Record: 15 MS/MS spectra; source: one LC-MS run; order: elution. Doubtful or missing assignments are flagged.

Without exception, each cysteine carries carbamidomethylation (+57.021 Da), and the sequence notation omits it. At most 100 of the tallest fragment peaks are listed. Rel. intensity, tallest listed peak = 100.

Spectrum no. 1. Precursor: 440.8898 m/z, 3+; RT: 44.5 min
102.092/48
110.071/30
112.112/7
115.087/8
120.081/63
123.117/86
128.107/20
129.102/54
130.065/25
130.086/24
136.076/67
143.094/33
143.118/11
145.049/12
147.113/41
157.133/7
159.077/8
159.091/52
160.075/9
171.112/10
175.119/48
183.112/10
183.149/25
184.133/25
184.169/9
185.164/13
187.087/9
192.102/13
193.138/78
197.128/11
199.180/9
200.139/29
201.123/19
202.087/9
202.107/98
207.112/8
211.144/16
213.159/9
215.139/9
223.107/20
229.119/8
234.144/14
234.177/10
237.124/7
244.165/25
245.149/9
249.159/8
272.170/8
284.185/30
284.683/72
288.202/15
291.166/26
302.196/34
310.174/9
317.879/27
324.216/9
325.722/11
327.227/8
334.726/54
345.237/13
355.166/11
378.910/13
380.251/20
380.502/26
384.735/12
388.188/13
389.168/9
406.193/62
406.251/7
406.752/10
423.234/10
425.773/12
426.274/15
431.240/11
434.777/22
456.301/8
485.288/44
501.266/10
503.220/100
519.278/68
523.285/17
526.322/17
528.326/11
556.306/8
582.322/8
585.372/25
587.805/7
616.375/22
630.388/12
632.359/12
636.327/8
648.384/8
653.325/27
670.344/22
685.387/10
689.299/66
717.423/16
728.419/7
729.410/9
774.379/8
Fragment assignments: 147.113 = y1, 234.144 = y2, 291.166 = y3, 406.193 = y4, 519.278 = y5, 632.359 = y6, 503.220 = b5, 689.299 = b6, 129.102 = y1-H2O, 130.086 = y1-NH3, 389.168 = y4-NH3, 501.266 = y5-H2O, 159.091 = immonium W
Best hit: RSGSDWILN(deam)GSK, probability 0.99
Mods: deamidation on N9
Bonds covered: 7 of 11
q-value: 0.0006

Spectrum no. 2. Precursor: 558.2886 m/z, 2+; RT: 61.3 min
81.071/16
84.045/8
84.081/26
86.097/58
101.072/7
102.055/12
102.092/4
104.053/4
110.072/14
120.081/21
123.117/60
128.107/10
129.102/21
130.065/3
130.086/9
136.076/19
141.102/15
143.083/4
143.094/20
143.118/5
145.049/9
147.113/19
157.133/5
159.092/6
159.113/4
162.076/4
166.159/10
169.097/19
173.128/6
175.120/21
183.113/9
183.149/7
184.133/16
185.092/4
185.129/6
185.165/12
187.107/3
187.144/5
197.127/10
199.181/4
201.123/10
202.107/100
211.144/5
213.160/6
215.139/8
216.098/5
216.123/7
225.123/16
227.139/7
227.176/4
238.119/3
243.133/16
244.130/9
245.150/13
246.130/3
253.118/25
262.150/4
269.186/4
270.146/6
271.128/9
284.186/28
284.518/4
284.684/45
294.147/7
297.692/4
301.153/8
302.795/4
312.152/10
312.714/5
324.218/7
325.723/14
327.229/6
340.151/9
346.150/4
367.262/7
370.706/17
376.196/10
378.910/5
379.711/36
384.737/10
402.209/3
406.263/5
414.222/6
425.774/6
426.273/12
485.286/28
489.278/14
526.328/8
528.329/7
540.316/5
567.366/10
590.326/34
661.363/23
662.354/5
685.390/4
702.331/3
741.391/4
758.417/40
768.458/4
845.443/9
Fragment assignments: 147.113 = y1, 661.363 = y6, 758.417 = y7, 379.711 = y7(2+), 845.443 = y8, 271.128 = b2, 129.102 = y1-H2O, 130.086 = y1-NH3, 741.391 = y7-NH3, 370.706 = y7-H2O(2+), 414.222 = y8-H2O(2+), 253.118 = b2-H2O, 340.151 = b3-H2O, 128.107 = a1, 243.133 = a2, 84.081 = immonium K-NH3, 86.097 = immonium L/I
Best hit: (ac)-LDSPSRSPSK, probability 0.40

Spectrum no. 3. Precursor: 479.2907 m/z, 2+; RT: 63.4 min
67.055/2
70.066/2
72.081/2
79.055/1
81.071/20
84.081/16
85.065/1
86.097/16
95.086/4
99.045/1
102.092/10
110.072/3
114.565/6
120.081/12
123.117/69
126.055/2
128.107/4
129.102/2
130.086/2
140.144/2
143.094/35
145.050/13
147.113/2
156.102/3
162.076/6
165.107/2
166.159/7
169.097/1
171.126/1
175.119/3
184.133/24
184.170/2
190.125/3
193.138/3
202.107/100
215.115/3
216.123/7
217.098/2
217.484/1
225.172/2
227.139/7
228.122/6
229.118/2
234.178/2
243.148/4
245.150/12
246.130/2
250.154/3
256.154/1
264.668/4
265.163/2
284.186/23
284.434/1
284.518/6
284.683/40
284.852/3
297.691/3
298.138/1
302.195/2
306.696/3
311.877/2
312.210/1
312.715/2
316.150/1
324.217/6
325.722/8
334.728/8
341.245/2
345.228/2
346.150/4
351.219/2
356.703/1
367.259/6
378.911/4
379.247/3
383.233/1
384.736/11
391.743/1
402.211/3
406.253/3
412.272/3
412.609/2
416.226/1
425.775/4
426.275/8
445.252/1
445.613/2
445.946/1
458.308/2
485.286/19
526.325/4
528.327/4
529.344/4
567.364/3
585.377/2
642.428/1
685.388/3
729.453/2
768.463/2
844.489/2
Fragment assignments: 175.119 = y1, 345.228 = y3, 458.308 = y4, 529.344 = y5, 642.428 = y6, 729.453 = y7, 844.489 = y8, 229.118 = b2, 316.150 = b3, 298.138 = b3-H2O, 86.097 = immonium L/I
Best hit: LN(deam)SLAIGLR, probability 0.85
Mods: deamidation on N2
Bonds covered: 7 of 8
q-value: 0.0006

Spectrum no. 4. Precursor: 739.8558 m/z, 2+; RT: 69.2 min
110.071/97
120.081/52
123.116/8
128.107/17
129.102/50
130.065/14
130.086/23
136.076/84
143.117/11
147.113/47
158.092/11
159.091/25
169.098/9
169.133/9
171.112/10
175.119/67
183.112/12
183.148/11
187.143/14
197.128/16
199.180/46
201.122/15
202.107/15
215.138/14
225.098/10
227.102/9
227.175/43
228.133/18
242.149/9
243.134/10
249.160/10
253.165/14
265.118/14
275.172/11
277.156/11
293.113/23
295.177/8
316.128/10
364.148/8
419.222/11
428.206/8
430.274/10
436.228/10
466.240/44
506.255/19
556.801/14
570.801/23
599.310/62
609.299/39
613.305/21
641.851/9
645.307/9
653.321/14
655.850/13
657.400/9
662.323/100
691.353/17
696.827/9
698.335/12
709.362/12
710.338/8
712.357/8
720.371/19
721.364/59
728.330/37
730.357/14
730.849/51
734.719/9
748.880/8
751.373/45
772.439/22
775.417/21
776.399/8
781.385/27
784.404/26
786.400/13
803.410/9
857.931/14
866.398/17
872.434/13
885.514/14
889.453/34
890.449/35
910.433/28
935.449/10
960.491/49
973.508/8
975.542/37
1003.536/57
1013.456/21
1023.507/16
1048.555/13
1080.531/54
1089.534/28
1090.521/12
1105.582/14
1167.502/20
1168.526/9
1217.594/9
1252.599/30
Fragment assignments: 175.119 = y1, 466.240 = y3, 751.373 = y6, 866.398 = y7, 1167.502 = y9, 613.305 = b4, 728.330 = b5, 1013.456 = b8, 158.092 = y1-NH3, 295.177 = b2-NH3, 128.107 = a1, 730.849 = prec-H2O(2+), 136.076 = immonium Y, 159.091 = immonium W
Best hit: (ac)-IRWDDGLDQYR, probability 0.75

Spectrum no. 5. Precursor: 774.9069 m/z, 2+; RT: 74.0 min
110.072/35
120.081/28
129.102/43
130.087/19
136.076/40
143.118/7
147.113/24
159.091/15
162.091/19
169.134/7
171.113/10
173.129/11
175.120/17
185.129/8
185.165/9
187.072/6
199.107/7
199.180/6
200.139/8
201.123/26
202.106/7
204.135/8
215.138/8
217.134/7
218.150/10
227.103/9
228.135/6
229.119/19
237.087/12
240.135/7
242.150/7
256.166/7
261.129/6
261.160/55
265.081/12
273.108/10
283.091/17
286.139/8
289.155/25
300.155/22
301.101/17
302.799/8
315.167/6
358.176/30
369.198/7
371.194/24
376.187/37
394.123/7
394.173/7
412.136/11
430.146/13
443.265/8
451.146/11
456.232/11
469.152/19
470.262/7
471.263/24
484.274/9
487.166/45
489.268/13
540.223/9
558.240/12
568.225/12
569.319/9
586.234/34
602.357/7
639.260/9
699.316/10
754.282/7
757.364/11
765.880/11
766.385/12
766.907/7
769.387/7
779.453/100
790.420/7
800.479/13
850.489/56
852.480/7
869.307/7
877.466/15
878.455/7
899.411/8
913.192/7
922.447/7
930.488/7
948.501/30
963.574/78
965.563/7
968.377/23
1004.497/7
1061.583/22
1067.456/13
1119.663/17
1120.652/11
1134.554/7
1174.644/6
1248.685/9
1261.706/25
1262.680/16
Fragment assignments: 175.120 = y1, 369.198 = y3, 456.232 = y4, 569.319 = y5, 779.453 = y7, 850.489 = y8, 963.574 = y9, 1119.663 = y11, 301.101 = b2, 430.146 = b3, 487.166 = b4, 586.234 = b5, 699.316 = b6, 283.091 = b2-H2O, 412.136 = b3-H2O, 469.152 = b4-H2O, 568.225 = b5-H2O, 273.108 = a2, 558.240 = a5, 766.385 = prec-NH3(2+), 286.139 = int(EGV), 110.072 = immonium H
Best hit: (ac)-EEEGVLAPLLSHGR, probability 0.75

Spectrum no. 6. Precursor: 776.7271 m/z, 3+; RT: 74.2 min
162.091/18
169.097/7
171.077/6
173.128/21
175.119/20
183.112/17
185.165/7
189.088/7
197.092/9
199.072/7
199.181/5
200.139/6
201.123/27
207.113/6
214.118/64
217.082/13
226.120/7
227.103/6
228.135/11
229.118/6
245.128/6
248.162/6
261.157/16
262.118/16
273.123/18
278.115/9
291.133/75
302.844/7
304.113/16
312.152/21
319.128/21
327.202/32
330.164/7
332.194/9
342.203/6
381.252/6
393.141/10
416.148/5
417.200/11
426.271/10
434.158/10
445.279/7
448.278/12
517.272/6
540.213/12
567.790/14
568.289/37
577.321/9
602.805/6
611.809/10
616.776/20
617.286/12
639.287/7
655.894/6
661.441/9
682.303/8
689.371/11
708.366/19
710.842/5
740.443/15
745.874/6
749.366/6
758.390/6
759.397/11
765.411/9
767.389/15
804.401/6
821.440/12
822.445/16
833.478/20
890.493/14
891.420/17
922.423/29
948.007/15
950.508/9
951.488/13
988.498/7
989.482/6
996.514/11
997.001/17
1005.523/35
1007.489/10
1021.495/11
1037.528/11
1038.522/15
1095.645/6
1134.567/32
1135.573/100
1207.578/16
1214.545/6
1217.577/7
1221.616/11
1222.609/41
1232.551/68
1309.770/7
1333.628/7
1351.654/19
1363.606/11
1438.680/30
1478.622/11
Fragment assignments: 261.157 = y2, 332.194 = y3, 445.279 = y4, 1095.645 = y9, 1309.770 = y11, 740.443 = y13(2+), 833.478 = y15(2+), 890.493 = y16(2+), 948.007 = y17(2+), 1005.523 = y18(2+), 319.128 = b2, 434.158 = b3, 996.514 = y18-H2O(2+), 997.001 = y18-NH3(2+), 416.148 = b3-H2O, 291.133 = a2
Best hit: (+26)-EYDDNGEGITIFRPLHLANK, probability 0.80

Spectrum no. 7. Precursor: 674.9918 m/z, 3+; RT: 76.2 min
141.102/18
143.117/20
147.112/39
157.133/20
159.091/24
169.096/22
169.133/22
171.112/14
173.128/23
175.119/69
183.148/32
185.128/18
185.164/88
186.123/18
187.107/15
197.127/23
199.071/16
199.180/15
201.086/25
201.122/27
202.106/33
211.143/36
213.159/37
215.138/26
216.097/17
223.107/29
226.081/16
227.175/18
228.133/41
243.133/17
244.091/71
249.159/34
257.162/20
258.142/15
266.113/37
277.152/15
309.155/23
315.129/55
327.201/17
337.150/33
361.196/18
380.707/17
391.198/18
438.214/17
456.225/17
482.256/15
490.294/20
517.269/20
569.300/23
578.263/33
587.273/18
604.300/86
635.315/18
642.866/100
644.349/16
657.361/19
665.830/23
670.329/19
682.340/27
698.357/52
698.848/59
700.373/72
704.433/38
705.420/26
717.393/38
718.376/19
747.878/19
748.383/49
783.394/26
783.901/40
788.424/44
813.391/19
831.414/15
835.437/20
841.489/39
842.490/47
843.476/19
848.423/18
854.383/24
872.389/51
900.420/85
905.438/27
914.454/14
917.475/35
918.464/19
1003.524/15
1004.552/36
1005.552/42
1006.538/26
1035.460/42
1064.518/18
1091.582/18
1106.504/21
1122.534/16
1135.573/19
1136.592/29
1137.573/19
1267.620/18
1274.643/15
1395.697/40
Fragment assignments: 147.112 = y1, 517.269 = y4, 604.300 = y5, 717.393 = y6, 788.424 = y7, 917.475 = y8, 456.225 = b3, 569.300 = b4, 872.389 = b7, 1035.460 = b8, 1106.504 = b9, 257.162 = y2-H2O, 258.142 = y2-NH3, 587.273 = y5-NH3, 700.373 = y6-NH3, 438.214 = b3-H2O, 682.340 = b5-H2O, 854.383 = b7-H2O
Best hit: (ac)-LHYIMGDYAEALSNQQK, probability 0.75

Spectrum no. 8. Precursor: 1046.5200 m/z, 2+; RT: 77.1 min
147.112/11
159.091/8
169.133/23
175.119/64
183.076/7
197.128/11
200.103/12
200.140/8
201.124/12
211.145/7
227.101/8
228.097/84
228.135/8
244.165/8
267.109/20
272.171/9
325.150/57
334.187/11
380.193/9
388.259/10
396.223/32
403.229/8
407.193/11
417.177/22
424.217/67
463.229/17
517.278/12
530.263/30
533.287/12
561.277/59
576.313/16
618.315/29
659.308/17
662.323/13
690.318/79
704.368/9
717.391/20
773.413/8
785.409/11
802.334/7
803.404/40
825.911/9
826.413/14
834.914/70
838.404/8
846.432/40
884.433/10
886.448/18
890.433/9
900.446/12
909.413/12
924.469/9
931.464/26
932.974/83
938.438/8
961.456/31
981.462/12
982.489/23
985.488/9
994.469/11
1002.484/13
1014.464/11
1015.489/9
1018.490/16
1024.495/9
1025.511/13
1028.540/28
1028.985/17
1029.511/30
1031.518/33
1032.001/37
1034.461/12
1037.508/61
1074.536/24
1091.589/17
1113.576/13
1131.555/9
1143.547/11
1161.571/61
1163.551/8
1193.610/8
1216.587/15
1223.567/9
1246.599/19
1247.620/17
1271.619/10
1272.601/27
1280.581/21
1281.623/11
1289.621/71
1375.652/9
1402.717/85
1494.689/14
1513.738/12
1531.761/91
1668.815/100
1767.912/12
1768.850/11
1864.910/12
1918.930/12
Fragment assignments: 175.119 = y1, 403.229 = y3, 517.278 = y4, 618.315 = y5, 717.391 = y6, 846.432 = y7, 961.456 = y8, 1074.536 = y9, 1161.571 = y10, 1289.621 = y11, 1402.717 = y12, 1531.761 = y13, 1668.815 = y14, 834.914 = y14(2+), 1767.912 = y15, 884.433 = y15(2+), 1864.910 = y16, 932.974 = y16(2+), 228.097 = b2, 325.150 = b3, 424.217 = b4, 561.277 = b5, 690.318 = b6, 803.404 = b7, 931.464 = b8, 1018.490 = b9, 1246.599 = b11, 1375.652 = b12, 1143.547 = y10-H2O, 1271.619 = y11-H2O, 1272.601 = y11-NH3, 1513.738 = y13-H2O, 825.911 = y14-H2O(2+), 826.413 = y14-NH3(2+), 924.469 = y16-NH3(2+), 407.193 = b4-NH3, 1113.576 = b10-H2O, 200.103 = a2, 396.223 = a4, 662.323 = a6, 1037.508 = prec-H2O(2+), 169.133 = int(PV-CO), 197.128 = int(PV), 200.140 = int(NL-CO), 201.124 = int(SL), 228.135 = int(NL), 267.109 = int(HE), 334.187 = int(PVH), 380.193 = int(HEI), 463.229 = int(PVHE), 576.313 = int(PVHEI), 704.368 = int(PVHEIQ)
Best hit: (+26)-SNPVHEIQSLDEVTNLDR, probability 0.90
Mods: an acetaldehyde adduct on the N-terminus
Bonds covered: 15 of 17
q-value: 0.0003

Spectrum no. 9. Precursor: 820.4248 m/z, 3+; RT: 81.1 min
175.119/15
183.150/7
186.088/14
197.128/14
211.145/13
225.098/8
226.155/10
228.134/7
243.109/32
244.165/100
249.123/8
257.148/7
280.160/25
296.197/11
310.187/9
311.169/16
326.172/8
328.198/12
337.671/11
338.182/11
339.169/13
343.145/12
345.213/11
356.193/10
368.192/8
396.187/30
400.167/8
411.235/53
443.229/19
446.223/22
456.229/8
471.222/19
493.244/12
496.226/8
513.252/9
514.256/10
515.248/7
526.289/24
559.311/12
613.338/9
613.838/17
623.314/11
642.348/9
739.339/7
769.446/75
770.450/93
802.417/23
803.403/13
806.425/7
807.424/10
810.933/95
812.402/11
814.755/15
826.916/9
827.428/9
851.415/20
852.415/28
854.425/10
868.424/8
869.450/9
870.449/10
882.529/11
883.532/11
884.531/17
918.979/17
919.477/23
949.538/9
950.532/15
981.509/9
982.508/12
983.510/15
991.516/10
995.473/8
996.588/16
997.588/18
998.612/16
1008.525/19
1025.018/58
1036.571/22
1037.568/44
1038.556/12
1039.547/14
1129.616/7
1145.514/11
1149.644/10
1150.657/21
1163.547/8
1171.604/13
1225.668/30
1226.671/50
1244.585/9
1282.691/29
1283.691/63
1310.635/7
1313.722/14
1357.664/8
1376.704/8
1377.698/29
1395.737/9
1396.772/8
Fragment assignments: 175.119 = y1, 559.311 = y4, 280.160 = y4(2+), 337.671 = y5(2+), 826.916 = y14(2+), 918.979 = y16(2+), 1025.018 = y18(2+), 411.235 = b3, 623.314 = b5, 807.424 = b7, 991.516 = b9, 339.169 = b6-NH3(2+), 814.755 = prec-NH3(3+), 919.477 = y16(2+)+i
Best hit: (+26)-RLDPDAIPSPIQVIEDDRNNR, probability 0.20 / (+26)-RIDPDAIPSPIQVIEDDRNNR, probability 0.20

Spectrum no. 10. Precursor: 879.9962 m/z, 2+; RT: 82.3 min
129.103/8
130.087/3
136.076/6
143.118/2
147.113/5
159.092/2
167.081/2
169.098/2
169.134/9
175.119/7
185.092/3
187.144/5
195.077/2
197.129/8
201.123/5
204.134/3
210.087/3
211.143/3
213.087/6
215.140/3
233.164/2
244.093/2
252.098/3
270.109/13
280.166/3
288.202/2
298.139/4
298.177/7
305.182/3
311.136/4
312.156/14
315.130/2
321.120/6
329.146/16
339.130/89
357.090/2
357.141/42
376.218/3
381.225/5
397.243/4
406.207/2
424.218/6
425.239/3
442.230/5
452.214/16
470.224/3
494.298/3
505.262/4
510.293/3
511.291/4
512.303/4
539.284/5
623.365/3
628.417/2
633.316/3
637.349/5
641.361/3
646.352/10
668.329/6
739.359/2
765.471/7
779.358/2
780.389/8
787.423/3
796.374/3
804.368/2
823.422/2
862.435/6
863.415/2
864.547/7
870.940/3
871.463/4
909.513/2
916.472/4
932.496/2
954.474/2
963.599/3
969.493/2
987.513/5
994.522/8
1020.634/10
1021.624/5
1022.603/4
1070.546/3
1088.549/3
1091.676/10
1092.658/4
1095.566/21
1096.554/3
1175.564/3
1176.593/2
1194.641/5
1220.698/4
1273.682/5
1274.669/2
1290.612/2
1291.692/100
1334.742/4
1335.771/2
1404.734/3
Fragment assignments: 175.119 = y1, 288.202 = y2, 628.417 = y5, 765.471 = y6, 864.547 = y7, 963.599 = y8, 1020.634 = y9, 1091.676 = y10, 1220.698 = y11, 1334.742 = y12, 197.129 = b2, 312.156 = b3, 425.239 = b4, 539.284 = b5, 668.329 = b6, 739.359 = b7, 796.374 = b8, 994.522 = b10, 779.358 = b8-NH3, 169.134 = a2, 397.243 = a4, 511.291 = a5
Best hit: (+26)-LGDLNEAGVVHNLLIR, probability 0.85
Mods: an acetaldehyde adduct on the N-terminus
Bonds covered: 12 of 15
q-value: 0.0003

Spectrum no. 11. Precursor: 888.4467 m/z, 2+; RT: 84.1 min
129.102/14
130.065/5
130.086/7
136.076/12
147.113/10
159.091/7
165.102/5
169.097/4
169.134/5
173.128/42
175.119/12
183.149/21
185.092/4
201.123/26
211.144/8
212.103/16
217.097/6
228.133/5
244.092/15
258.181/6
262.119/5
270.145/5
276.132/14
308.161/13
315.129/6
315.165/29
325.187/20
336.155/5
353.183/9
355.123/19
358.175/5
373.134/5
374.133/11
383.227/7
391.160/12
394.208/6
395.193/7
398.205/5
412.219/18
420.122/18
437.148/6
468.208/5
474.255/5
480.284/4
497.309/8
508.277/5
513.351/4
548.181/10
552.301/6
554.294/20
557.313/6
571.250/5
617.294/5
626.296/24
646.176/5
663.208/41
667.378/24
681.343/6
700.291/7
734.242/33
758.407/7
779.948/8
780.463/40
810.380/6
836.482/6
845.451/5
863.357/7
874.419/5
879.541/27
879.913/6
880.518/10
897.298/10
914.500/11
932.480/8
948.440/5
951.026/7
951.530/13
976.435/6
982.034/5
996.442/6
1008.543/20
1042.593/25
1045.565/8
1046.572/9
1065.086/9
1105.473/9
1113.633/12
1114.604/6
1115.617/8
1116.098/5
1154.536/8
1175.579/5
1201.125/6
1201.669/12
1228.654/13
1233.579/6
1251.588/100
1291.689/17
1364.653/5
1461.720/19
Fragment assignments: 147.113 = y1, 552.301 = y4, 681.343 = y5, 810.380 = y6, 1154.536 = y9, 1251.588 = y10, 626.296 = y10(2+), 1461.720 = y12, 201.123 = b2, 315.165 = b3, 412.219 = b4, 129.102 = y1-H2O, 130.086 = y1-NH3, 1233.579 = y10-H2O, 617.294 = y10-H2O(2+), 394.208 = b4-H2O, 395.193 = b4-NH3, 508.277 = b5-NH3, 173.128 = a2, 325.187 = int(INP), 571.250 = int(PGTWE), 700.291 = int(PGTWEE), 136.076 = immonium Y, 159.091 = immonium W
Best hit: SINPLPGTWEEYLEK, probability 0.99
Mods: none
Bonds covered: 9 of 14
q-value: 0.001

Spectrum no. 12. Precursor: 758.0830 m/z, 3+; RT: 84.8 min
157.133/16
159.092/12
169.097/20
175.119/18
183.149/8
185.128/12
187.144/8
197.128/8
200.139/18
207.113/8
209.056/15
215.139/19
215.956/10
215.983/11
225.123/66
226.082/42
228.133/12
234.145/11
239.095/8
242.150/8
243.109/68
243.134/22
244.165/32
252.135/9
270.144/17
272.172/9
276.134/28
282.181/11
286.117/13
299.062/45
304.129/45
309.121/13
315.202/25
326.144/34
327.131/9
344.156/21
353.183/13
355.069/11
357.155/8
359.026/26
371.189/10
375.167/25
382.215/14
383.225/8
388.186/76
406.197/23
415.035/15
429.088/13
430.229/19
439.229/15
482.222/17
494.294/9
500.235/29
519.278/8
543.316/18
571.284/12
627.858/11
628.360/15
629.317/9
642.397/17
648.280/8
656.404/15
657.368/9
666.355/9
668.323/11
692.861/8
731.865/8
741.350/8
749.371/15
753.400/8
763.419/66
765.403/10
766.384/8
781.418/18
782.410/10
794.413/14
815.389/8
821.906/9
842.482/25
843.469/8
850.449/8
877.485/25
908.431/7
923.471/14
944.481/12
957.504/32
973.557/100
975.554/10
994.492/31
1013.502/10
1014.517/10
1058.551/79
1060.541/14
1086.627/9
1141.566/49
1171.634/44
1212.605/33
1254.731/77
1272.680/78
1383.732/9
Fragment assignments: 175.119 = y1, 272.172 = y2, 763.419 = y7, 382.215 = y7(2+), 973.557 = y9, 1086.627 = y10, 1254.731 = y12, 877.485 = y17(2+), 243.134 = b2, 406.197 = b3, 519.278 = b4, 944.481 = b18(2+), 228.133 = y4-NH3(2+), 225.123 = b2-H2O, 388.186 = b3-H2O, 215.139 = a2, 252.135 = int(PAT-H2O), 270.144 = int(PAT), 282.181 = int(LPA), 371.189 = int(PATT), 500.235 = int(PATTE)
Best hit: (ac)-LSYLPATTEPALPIPGHSLPR, probability 0.85
Mods: acetylation on the N-terminus
Bonds covered: 10 of 20
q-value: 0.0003

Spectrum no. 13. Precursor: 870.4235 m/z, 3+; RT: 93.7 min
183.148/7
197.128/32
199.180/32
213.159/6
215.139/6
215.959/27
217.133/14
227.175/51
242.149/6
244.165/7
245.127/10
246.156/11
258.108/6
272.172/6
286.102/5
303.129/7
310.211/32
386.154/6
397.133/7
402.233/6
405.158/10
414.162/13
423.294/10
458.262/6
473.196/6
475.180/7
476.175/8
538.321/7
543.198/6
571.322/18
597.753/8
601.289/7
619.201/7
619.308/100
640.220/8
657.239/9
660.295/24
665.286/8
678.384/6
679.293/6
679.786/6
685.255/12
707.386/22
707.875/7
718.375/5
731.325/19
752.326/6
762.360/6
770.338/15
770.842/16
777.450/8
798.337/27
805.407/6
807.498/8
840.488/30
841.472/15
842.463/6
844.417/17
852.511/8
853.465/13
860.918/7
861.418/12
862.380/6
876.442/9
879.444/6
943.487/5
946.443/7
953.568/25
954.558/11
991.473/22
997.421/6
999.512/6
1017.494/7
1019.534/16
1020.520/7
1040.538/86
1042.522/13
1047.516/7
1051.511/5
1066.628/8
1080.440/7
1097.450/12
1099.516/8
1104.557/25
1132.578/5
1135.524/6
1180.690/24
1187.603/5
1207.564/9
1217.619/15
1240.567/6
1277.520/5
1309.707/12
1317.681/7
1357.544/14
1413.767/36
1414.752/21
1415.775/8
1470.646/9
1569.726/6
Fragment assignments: 246.156 = y2, 660.295 = y6, 731.325 = y7, 844.417 = y8, 943.487 = y9, 1040.538 = y10, 1415.775 = y13, 685.255 = b5, 798.337 = b6, 1097.450 = b9, 597.753 = b10(2+), 1357.544 = b11, 679.293 = b11(2+), 1470.646 = b12, 1569.726 = b13, 1080.440 = b9-NH3, 310.211 = int(LVP)
Best hit: (ac)-FNDEHIPDSPYLVPVIAPSDDAR, probability 0.80

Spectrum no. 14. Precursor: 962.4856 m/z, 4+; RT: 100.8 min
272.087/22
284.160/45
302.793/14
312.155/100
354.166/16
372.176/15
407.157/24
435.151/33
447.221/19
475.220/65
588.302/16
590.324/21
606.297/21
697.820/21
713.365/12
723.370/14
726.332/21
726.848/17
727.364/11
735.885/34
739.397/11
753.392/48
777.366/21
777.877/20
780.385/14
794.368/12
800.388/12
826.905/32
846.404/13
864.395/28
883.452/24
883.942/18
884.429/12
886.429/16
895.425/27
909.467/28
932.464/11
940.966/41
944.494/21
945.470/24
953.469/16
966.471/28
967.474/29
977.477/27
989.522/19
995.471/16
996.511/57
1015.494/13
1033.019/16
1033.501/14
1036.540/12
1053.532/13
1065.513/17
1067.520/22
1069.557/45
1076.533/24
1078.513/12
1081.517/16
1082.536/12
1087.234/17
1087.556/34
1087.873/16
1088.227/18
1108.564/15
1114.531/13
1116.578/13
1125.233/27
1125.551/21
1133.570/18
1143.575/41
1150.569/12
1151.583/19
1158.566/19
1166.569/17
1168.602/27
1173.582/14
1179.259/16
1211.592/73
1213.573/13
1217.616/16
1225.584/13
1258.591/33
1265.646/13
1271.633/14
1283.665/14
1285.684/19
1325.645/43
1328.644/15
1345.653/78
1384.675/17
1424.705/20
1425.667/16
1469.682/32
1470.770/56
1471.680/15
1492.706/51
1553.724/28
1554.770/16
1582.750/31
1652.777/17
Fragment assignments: 864.395 = y8, 977.477 = y9, 1114.531 = y10, 1211.592 = y11, 606.297 = y11(2+), 1325.645 = y12, 1424.705 = y13, 1553.724 = y14, 777.366 = y14(2+), 826.905 = y15(2+), 883.452 = y16(2+), 940.966 = y17(2+), 1033.019 = y19(2+), 1076.533 = y20(2+), 1053.532 = y29(3+), 1087.234 = y30(3+), 1179.259 = y32(3+), 909.467 = y33(4+), 312.155 = b3, 475.220 = b4, 588.302 = b5, 1469.682 = b13, 1582.750 = b14, 932.464 = y17-NH3(2+), 1067.520 = y20-H2O(2+), 800.388 = b7-H2O, 697.820 = b12-H2O(2+), 726.332 = b13-H2O(2+), 726.848 = b13-NH3(2+), 284.160 = a3, 447.221 = a4, 1554.770 = a14, 354.166 = int(EEI-H2O), 372.176 = int(EEI)
Best hit: (+26)-EGVYITEEIHNTGLLSALDLVEVNPHLATSEEEAK, probability 0.90
Mods: an acetaldehyde adduct on the N-terminus
Bonds covered: 19 of 34
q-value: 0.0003

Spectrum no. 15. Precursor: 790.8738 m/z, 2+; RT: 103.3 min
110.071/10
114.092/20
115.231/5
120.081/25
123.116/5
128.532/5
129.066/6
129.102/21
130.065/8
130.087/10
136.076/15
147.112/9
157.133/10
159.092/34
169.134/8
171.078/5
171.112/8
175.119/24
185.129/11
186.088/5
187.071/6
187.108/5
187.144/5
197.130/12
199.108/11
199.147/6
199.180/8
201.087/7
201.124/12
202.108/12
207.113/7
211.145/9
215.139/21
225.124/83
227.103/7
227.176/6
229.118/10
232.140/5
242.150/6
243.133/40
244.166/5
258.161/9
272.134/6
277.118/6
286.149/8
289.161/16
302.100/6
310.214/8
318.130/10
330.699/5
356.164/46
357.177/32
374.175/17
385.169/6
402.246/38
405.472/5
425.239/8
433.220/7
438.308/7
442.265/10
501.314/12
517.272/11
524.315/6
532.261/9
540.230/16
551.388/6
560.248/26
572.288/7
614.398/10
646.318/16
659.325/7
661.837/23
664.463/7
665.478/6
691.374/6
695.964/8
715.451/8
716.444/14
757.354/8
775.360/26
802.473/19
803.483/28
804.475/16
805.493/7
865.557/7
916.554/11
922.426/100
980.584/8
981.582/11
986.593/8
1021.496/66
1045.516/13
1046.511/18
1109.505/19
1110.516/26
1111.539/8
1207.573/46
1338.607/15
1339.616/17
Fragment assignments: 175.119 = y1, 232.140 = y2, 289.161 = y3, 402.246 = y4, 517.272 = y5, 646.318 = y6, 775.360 = y7, 922.426 = y8, 1021.496 = y9, 1207.573 = y10, 1338.607 = y11, 243.133 = b2, 374.175 = b3, 560.248 = b4, 659.325 = b5, 272.134 = y3-NH3, 757.354 = y7-H2O, 225.124 = b2-H2O, 356.164 = b3-H2O, 114.092 = a1, 215.139 = a2, 532.261 = a4, 171.112 = int(IG), 201.124 = int(DI-CO), 229.118 = int(DI), 277.118 = int(FE), 318.130 = int(MW), 120.081 = immonium F, 159.092 = immonium W, 1339.616 = y11+i
Best hit: (ac)-VTMWVFEEDIGGR, probability 0.85
Mods: acetylation on the N-terminus
Bonds covered: 11 of 12
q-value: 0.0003

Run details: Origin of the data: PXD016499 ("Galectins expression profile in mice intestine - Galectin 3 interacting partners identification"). Sample origin: Mus musculus. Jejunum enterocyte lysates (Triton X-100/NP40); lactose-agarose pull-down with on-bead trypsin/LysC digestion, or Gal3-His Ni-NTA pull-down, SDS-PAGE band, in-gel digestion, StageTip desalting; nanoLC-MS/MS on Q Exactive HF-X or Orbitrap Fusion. Proteins were proteolysed with trypsin. The fragments were produced by HCD.